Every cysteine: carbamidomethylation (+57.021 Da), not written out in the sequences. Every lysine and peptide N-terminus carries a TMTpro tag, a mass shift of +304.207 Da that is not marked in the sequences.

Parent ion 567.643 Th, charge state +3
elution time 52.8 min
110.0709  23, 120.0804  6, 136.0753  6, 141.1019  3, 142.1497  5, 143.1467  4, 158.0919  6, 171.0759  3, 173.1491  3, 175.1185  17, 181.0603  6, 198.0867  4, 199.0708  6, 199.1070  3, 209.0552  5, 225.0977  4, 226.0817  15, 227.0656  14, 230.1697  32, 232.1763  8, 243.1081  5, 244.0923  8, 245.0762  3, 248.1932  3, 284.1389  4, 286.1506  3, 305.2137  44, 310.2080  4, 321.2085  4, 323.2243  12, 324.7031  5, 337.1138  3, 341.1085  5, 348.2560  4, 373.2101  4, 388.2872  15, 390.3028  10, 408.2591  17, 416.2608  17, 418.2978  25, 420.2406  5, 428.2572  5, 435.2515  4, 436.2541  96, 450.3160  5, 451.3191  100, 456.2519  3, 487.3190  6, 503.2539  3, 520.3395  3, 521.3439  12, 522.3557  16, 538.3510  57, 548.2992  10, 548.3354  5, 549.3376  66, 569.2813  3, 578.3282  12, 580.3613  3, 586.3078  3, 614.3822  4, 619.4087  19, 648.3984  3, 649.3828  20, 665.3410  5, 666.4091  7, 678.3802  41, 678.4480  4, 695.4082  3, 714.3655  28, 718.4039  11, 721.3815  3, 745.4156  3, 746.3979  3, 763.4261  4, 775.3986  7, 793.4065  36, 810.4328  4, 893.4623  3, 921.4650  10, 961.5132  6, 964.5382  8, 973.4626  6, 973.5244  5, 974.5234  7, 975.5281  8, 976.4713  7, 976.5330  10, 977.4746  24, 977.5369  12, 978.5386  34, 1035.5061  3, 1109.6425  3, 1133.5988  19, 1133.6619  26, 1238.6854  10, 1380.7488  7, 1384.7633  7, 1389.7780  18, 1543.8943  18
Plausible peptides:
#1 MIEDQNQSK (99%)
Modified residues: only the fixed ones | Monoisotopic mass: 1699.9060 Da | Intensity explained: 43% | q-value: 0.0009 | From protein: Thyroid hormone receptor interactor 11 (Trip11, B2RY51)
Annotated peaks:
- 305.2137: cleaved tag
- 324.7031: y3-H2O++
- 408.2591: a1
- 436.2541: b1
- 451.3191: y1
- 520.3395: y2-H2O
- 521.3439: a2
- 538.3510: y2
- 549.3376: b2
- 648.3984: y3-H2O
- 649.3828: y3-NH3
- 666.4091: y3
- 678.3802: b3
- 763.4261: y4-NH3
- 775.3986: b4-H2O
- 793.4065: b4
- 921.4650: b5
- 1035.5061: b6

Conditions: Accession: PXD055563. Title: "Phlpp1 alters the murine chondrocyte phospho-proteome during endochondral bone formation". The sample analysed here came from Mus musculus. Conditions of this sample: material: chondrocytes; extract: total protein (unenriched); fraction: 12. Protein digestion was performed with trypsin. Acquired on Orbitrap Fusion Lumos.